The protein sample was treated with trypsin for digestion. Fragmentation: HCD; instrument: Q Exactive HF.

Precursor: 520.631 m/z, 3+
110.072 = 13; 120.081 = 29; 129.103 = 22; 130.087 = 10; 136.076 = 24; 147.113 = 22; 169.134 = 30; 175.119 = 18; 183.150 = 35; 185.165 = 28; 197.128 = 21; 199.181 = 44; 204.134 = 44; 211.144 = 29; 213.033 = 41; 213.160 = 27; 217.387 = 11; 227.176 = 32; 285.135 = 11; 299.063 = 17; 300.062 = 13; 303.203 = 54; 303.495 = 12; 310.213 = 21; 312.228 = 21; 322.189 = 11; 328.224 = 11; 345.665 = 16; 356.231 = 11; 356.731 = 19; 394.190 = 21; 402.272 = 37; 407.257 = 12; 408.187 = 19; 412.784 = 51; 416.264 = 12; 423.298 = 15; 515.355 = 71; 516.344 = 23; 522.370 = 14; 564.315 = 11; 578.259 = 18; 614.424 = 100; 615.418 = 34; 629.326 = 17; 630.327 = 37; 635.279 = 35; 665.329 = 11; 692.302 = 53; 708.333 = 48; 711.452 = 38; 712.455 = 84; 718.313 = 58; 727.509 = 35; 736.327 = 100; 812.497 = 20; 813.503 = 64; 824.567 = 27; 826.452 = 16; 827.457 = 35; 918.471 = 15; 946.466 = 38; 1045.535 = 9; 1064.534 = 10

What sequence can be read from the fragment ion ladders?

For the precursor at m/z 520.631 in charge state 3+, the neutral mass is 1558.871 Da.

y-ion series, C-terminus onward, starting at 19.018 (water plus a proton):
y1 147.113: +128.095 = K
y2 204.134: +57.021 = G
y3 303.203: +99.069 = V
y4 402.272: +99.069 = V
y5 515.355: +113.083 = L/I
y6 614.424: +99.069 = V
y7 727.509: +113.085 = L/I
y8 824.567: +97.058 = P
Last y ion to whole peptide (MH+): 735.31 = a gap that this step does not resolve

b series from the N-terminal end, starting value H+ (1.007):
b 578.259: +577.252 = a gap that this step does not resolve
b 635.279: +57.020 = G
b 736.327: +101.048 = T
b 946.466: +210.139 = possibly L/I + P (order not shown)
b 1045.535: +99.069 = V

Reading, N- to C-terminus: [577.252 Da]GTPLVLVVGK (unresolved stretches are given as masses). Leu and Ile weigh the same, so both are written L.

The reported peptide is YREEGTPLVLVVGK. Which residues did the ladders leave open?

577.252 Da is YREE, whose residues add up to 577.250.
The whole peptide comes to 1558.872 Da, against 1558.871 measured.

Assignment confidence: 0.99
Assigned peaks: {"129.103": "y1-H2O", "130.087": "y1-NH3", "136.076": "imm Y", "147.113": "y1", "204.134": "y2", "303.203": "y3", "310.213": "int PLV", "312.228": "int VLV", "402.272": "y4", "408.187": "b7-H2O^2", "412.784": "y8^2", "423.298": "int PLVL", "515.355": "y5", "578.259": "b4", "614.424": "y6", "635.279": "b5", "708.333": "a6", "718.313": "b6-H2O", "727.509": "y7", "736.327": "b6", "824.567": "y8", "918.471": "a8", "946.466": "b8", "1045.535": "b9"}
Likely co-fragmented peptide: LITPVVLQR, 2+, precursor 519.84. Ions: y1 175.119, b2 227.176, b3 328.224, y3 416.264, y6 711.452, y7 812.497